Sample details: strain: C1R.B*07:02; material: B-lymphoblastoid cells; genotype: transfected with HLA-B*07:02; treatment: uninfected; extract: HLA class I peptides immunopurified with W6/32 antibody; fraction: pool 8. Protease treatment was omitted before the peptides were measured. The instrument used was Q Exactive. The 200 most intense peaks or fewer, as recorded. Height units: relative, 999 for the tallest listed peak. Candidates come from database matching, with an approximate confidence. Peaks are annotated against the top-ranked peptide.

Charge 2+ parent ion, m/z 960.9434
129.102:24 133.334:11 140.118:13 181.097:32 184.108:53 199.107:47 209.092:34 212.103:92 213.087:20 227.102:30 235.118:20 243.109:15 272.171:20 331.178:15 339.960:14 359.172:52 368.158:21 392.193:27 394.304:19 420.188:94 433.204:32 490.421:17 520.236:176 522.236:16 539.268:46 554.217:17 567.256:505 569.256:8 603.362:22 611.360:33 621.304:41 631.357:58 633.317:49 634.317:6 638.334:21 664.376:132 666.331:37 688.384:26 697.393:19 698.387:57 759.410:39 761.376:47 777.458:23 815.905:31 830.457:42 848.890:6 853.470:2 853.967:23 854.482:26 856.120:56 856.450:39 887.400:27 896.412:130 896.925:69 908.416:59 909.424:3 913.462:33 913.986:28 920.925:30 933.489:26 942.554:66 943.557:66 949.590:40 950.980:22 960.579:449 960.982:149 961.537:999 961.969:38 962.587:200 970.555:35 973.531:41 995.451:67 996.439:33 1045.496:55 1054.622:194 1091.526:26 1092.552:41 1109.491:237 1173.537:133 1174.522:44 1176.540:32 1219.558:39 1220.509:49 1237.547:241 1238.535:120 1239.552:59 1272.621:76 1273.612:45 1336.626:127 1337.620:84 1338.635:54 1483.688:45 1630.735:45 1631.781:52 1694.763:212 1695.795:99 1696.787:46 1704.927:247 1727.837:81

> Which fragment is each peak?
y3 at 433.204 | y4 at 520.236 | y5 at 633.317 | y6 at 761.376 | y7 at 908.416 | y8 at 995.451 | y9 at 1109.491 | y10 at 1237.547 | y11 at 1336.626 | y12 at 1483.688 | y14 at 1694.763 | y15++ at 896.412 | b2 at 227.102 | b15++ at 887.400 | y9-CH4SO at 1045.496 | y10-H2O at 1219.558 | y10-NH3 at 1220.509 | y11-CH4SO at 1272.621 | y15-CH4SO at 1727.837 | b2-H2O at 209.092 | b4-H2O at 420.188 | b5-H2O at 567.256 | b6-H2O at 666.331 | b9-NH3 at 996.439 | a2 at 199.107 | int PN-CO at 184.108 | int PN at 212.103 | int QN at 243.109 | int PNF at 359.172 | y5 13C at 634.317 | y7 13C at 909.424 | y11 13C at 1337.620 | y11 13C2 at 1338.635

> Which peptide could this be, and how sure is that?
{"EPPNFVQNSM[+15.9949]QLSREE": 0.99}

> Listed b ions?
b2 and b15.

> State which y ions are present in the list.
y3, y4, y5, y6, y7, y8, y9, y10, y11, y12, y14 and y15.

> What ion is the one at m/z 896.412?
The peak at m/z 896.412 is the ion y15++, which here means the last 15 residues (PPNFVQNSMQLSREE), charge 2+.

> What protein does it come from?
Ras GTPase-activating-like protein IQGAP1 (IQGAP1, P46940), residues 709 to 724.